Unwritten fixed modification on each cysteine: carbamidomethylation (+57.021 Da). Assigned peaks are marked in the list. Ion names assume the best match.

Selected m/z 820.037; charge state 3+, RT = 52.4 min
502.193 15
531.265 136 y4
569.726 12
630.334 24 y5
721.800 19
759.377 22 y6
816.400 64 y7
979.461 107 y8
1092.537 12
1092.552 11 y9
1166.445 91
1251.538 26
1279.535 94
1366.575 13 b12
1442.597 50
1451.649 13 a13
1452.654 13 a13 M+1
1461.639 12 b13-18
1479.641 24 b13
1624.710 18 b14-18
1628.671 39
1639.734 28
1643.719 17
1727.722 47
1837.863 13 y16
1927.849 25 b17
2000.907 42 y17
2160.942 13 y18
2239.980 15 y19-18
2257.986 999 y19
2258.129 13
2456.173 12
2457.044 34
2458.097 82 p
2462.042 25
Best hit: SIPCYGTTHADYIYGEVPCVR
Confidence: 98%
Other possibilities: n/a
Modified residues: only the fixed ones
Elemental formula: C108H160N28O34S2
Monoisotopic mass: 2457.1093 Da
Intensity explained: 75%
Cleavages seen: 10 of 20
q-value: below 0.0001
Residues the ladder does not order: S1-I2, G6-Y12, P18-R21

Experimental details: Proteins were proteolysed with trypsin.